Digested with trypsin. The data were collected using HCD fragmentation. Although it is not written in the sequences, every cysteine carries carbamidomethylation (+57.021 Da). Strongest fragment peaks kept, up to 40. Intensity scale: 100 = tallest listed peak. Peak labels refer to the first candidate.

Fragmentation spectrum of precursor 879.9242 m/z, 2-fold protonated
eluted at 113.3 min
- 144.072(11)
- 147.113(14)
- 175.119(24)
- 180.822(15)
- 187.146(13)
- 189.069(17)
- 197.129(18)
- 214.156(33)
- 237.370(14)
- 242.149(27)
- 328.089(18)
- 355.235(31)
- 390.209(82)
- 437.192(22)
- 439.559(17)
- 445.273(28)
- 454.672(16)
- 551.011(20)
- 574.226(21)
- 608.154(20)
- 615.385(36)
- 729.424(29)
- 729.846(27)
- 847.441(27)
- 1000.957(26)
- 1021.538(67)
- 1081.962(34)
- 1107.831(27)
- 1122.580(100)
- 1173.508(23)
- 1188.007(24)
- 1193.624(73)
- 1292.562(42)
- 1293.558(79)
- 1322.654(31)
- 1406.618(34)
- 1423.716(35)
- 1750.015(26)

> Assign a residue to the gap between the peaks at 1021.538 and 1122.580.
That is a gap of 101.042, so it matches threonine (T) (residue mass 101.048).

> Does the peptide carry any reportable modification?
Negative.

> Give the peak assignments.
147.113 = y1; 445.273 = y4; 615.385 = y6; 729.424 = y7; 1021.538 = y9; 1122.580 = y10; 1193.624 = y11; 1322.654 = y12; 1423.716 = y13; 189.069 = b2; 437.192 = b4

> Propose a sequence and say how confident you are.
MGFTEATYENGINALK
Est. probability: 99%

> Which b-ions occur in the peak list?
b2 and b4.

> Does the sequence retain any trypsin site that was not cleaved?
None present.